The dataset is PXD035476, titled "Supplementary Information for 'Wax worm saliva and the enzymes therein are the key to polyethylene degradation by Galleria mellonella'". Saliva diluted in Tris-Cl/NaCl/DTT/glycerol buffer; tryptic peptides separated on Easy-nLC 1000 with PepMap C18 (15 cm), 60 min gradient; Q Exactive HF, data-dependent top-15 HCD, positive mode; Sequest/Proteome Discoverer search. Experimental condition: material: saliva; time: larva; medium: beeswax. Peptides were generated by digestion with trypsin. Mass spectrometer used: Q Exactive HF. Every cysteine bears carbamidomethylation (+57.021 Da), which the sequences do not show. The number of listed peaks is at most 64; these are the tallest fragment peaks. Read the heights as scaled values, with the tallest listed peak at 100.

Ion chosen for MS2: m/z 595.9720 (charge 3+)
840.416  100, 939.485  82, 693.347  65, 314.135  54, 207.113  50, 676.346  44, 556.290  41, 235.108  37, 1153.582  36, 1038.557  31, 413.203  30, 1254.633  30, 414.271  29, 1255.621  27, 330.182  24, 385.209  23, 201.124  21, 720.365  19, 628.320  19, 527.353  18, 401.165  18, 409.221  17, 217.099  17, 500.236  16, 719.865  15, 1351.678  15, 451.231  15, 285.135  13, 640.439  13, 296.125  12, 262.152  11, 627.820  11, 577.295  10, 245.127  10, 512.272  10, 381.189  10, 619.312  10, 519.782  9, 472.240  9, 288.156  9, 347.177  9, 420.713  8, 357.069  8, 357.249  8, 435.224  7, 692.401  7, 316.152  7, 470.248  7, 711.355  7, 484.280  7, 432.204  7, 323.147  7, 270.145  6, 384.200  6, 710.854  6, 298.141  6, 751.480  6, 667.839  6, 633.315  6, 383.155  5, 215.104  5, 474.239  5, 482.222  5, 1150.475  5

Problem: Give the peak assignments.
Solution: {"y2 +SR": 262.152, "y3 +F": 409.221, "y4 +F": 556.290, "y5 +H": 693.347, "y5++": 347.177, "y6 +F": 840.416, "y6++": 420.713, "y7 +V": 939.485, "y7++": 470.248, "y8 +V": 1038.557, "y8++": 519.782, "y9 +D": 1153.582, "y9++": 577.295, "y10 +T": 1254.633, "y10++": 627.820, "y11 +P": 1351.678, "y11++": 676.346, "y12++ +S": 719.865, "b2 +FS": 235.108, "b4 +LS": 435.224, "y2-NH3": 245.127, "y10-NH3++": 619.312, "y12-H2O++": 710.854, "y12-NH3++": 711.355, "b2-H2O": 217.099, "b3-H2O": 330.182, "a2": 207.113, "internal-SL": 201.124, "internal-DV": 215.104, "internal-SLS-H2O": 270.145, "internal-FH": 285.135, "internal-SLS": 288.156, "internal-PTD-H2O": 296.125, "internal-TDV-H2O": 298.141, "internal-PTD": 314.135, "internal-TDV": 316.152, "internal-SLSP": 385.209, "internal-SPTD": 401.165, "internal-PTDV": 413.203, "internal-FHF": 432.204, "internal-PTDVV": 512.272, "y12++ M+1": 720.365}

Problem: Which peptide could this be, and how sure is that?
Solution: FSLSPTDVVFHFFSR
Est. probability: 99%
Not ruled out: none close

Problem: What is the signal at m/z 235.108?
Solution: Peak at m/z 235.108, assigned b2: the first 2 residues (FS), charge 1+.

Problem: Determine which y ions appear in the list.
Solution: y2, y3, y4, y5, y6, y7, y8, y9, y10, y11 and y12.

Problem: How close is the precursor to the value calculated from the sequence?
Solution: Theoretical m/z = 595.9701, thus error = +3.1 ppm.